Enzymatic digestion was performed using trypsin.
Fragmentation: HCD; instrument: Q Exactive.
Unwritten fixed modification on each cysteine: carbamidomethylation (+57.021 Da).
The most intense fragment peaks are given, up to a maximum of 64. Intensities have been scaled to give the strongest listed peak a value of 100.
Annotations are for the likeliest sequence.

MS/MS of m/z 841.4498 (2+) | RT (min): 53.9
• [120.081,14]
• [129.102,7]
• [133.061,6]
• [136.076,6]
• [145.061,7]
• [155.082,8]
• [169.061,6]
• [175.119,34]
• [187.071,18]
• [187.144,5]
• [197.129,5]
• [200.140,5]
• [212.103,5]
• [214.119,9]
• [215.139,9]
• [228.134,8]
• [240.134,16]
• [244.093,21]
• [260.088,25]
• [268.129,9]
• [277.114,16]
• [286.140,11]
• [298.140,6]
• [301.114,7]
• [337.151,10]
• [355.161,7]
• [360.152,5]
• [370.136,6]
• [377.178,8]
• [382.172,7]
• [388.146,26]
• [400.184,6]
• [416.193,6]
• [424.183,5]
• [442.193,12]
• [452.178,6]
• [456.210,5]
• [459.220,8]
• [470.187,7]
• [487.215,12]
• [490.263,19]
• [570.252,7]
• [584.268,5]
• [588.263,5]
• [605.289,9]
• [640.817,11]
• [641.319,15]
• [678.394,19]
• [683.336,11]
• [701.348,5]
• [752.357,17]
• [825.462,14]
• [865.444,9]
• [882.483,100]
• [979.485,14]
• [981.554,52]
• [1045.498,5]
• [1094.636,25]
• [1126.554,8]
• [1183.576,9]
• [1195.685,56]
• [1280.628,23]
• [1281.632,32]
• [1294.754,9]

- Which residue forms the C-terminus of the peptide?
  Arginine (R)

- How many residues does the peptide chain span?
  Residues: 16.

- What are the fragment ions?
  y1 175.12 | y6 678.39 | y7 825.46 | y8 882.48 | y9 981.55 | y10 1094.64 | y11 1195.69 | y12 1294.75 | b2 145.06 | b3 260.09 | b4 388.15 | b5 487.22 | b6 588.26 | b7 701.35 | b4-18 370.14 | b5-17 470.19 | b6-18 570.25 | b7-18 683.34 | a4 360.15 | a5 459.22 | int TL-28 187.14 | int TL-18 197.13 | int QV-28 200.14 | int TL 215.14 | int QV 228.13 | int DQ 244.09 | int GDQ 301.11 | imm(F) 120.08

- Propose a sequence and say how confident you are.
  SGDQVTLVGFGSFIVR
Certainty: very high, 99%
Also possible: none in contention
Probable second peptide in the scan: EGVNPGFNLFDLSDR, charge 2, m/z 840.40; its peaks: b2 187.07 | b3 286.14 | y3 377.18 | b4 400.18 | y4 490.26 | y5 605.29 | y6 752.36 | y7 865.44 | y8 979.49 | y9 1126.55 | y10 1183.58 | y11 1280.63